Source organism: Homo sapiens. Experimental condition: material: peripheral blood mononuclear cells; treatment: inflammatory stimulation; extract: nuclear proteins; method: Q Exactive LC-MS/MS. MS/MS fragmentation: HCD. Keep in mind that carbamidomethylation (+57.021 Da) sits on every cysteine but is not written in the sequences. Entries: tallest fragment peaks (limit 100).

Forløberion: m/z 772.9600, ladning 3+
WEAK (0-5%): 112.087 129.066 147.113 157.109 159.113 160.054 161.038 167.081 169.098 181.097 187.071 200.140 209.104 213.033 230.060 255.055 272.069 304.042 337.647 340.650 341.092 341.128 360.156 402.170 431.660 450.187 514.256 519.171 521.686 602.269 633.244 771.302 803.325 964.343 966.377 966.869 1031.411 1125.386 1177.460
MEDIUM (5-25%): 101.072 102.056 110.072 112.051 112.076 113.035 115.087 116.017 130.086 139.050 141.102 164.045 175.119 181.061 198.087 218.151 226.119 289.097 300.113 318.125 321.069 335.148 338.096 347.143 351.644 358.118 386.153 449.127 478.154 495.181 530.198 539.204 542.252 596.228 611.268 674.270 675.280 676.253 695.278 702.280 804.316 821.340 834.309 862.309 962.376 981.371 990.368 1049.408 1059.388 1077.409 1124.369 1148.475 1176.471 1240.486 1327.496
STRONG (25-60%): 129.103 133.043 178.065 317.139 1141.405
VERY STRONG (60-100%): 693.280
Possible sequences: {"CRPQCCQSVCCQPTCCR": "99%"}
Modifications: only the fixed ones
Chemical formula: C84H141N33O30S7
Monoisotopic mass: 2315.8567 Da
Precursor mass error: +0.6 ppm
Explained intensity: 66%
Bond coverage: 14 of 16
Measured neutral mass: 2315.858 Da
Stretches of unproven order: C1-R2, P3-Q4
Peak identities: immonium Q (101.072) | immonium R-NH3 (112.087) | a1 (133.043) | y1-H2O (157.109) | y1 (175.119) | PQ internal (226.119) | QC internal (289.097) | b2-NH3 (300.113) | b2 (317.139) | y2-NH3 (318.125) | CC internal (321.069) | y2 (335.148) | y5(2+) (347.143) | b5(2+) (351.644) | y6-H2O(2+) (402.170) | b6(2+) (431.660) | QCC internal (449.127) | y3-NH3 (478.154) | y3 (495.181) | a4 (514.256) | PTCC internal (519.171) | b8-H2O(2+) (530.198) | b8(2+) (539.204) | b4 (542.252) | y4 (596.228) | y5-NH3 (676.253) | y5 (693.280) | b5 (702.280) | y6-H2O (803.325) | y6-NH3 (804.316) | y6 (821.340) | b6 (862.309) | a7 (962.376) | y7-NH3 (964.343) | y7 (981.371) | b7 (990.368) | a8 (1049.408) | b8-H2O (1059.388) | b8 (1077.409) | y8-NH3 (1124.369) | y8 (1141.405) | a9 (1148.475) | b9 (1176.471) | y10 (1327.496)